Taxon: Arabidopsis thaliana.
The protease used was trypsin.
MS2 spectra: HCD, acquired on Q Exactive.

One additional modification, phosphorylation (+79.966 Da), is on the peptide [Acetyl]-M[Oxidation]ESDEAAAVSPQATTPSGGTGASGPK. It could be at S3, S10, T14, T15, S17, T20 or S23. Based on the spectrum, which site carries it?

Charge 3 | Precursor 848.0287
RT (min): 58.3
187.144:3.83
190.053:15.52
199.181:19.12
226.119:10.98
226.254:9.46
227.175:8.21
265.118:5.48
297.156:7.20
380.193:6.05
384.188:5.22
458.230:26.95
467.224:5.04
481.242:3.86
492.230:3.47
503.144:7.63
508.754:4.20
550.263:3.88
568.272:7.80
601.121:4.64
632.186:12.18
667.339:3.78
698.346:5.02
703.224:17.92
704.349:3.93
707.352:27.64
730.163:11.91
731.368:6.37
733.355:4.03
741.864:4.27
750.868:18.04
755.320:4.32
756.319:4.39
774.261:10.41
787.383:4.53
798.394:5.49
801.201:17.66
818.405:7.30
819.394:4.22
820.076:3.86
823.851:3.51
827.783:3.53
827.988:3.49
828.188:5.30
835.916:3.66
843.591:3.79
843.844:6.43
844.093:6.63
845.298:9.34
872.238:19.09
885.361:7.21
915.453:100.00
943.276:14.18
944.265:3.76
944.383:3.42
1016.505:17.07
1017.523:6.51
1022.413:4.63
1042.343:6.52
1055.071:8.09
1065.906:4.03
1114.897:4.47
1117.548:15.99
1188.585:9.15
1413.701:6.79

Looking at y17++ at 750.868, b6+ at 801.201 and b7+ at 872.238, the match is with S3, not with S10. Ion evidence (y16++ at 707.352, y17++ at 750.868 and b7+ at 872.238) fits S3, not T14. S3 accounts for y16++ at 707.352, y17++ at 750.868 and b7+ at 872.238, which T15 cannot do. The site of modification is S3; the peptide is [Acetyl]-M[Oxidation]ES[Phospho]DEAAAVSPQATTPSGGTGASGPK.

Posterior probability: 0.99
Matched peaks: 731.37 y9+ | 818.41 y10+ +S | 915.45 y11+ +P | 458.23 y11++ | 1016.51 y12+ +T | 508.75 y12++ | 1117.55 y13+ +T | 1188.59 y14+ +A | 1413.70 y16+ +PQ | 707.35 y16++ | 750.87 y17++ +S | 835.92 y19++ +AV | 190.05 b1+ +[Acetyl]-M[Oxidation] | 601.12 b4+ +ES[Phospho]D | 730.16 b5+ +E | 801.20 b6+ +A | 872.24 b7+ +A | 943.28 b8+ +A | 1042.34 b9+ +V | 698.35 y16-H2O++ | 741.86 y17-H2O++ | 503.14 b4-H3PO4+ | 632.19 b5-H3PO4+ | 703.22 b6-H3PO4+ | 774.26 b7-H3PO4+ | 845.30 b8-H3PO4+ | 226.12 PQ internal | 297.16 PQA internal | 384.19 SPQA internal